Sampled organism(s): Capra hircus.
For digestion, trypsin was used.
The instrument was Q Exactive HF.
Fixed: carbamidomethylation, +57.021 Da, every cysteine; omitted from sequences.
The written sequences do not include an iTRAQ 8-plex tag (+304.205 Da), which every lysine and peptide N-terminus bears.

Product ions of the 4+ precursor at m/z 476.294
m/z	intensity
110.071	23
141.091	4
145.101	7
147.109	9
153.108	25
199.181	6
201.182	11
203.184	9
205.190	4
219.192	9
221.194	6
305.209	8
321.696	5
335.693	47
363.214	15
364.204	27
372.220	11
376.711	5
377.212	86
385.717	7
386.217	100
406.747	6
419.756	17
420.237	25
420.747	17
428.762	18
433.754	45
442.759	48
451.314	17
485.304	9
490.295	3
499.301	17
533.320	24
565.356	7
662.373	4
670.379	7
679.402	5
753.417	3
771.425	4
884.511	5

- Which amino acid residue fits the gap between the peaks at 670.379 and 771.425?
  Gap: 101.046 | Match: threonine (T) | Residue mass: 101.048

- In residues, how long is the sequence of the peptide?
  Residue count: 11.

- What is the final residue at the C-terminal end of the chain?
  Lysine, written K.

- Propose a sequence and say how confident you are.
  1) N(deam)LHTLILINNK, probability 99%

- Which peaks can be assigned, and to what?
  - 386.217: b4²⁺
- 377.212: b4-H2O²⁺
- 442.759: b5²⁺
- 335.693: b3²⁺
- 433.754: b5-H2O²⁺
- 420.237: b1
- 533.320: b2
- 110.071: immonium H
- 499.301: b6²⁺
- 451.314: y1
- 305.209: cleaved tag
- 565.356: y2
- 670.379: b3
- 884.511: b5
- 679.402: y3
- 771.425: b4
- 662.373: y3-NH3
- 490.295: b6-H2O²⁺
- 753.417: b4-H2O

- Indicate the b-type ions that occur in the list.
  b1, b2, b3, b4, b5 and b6.

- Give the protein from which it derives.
  Decorin (A0A8C2RH96), residues 107 to 117; number of other genes with the same peptide: 6.